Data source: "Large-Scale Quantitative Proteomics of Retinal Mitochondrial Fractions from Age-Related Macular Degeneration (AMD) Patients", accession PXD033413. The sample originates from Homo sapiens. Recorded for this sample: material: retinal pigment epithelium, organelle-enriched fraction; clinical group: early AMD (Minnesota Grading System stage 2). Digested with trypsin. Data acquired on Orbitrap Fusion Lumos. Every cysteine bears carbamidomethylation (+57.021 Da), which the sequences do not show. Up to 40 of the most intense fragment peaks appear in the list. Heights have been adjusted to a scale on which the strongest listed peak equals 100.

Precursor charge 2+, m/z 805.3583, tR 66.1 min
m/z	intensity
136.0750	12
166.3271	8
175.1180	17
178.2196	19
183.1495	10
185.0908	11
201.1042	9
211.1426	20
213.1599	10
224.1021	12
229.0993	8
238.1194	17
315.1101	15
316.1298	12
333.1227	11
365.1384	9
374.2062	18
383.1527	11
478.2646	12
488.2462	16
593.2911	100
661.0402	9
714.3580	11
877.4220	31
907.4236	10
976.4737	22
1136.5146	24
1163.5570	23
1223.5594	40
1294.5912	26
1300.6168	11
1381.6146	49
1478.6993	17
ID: MPSASCVYNVYYR (high, 99%)
Modified residues: only the fixed ones
Molecular formula: C71H104N18O21S2
Monoisotopic mass: 1608.7065 Da
Precursor mass error: -2.8 ppm
Share of listed intensity explained: 46%
Cleavages seen: 9 of 12
From protein: Sortilin-related receptor (SORL1, Q92673)
Position in protein: 1581-1593
Species: Homo sapiens
Measured neutral mass: 1608.702 Da
Stretches of unproven order: N9-Y12
Assigned peaks: [(175.1180, "y1+"), (714.3580, "y5+"), (877.4220, "y6+"), (976.4737, "y7+"), (1136.5146, "y8+"), (1223.5594, "y9+"), (1294.5912, "y10+"), (1381.6146, "y11+"), (1478.6993, "y12+"), (229.0993, "b2+"), (316.1298, "b3+"), (201.1042, "a2+"), (185.0908, "int PS"), (136.0750, "imm Y")]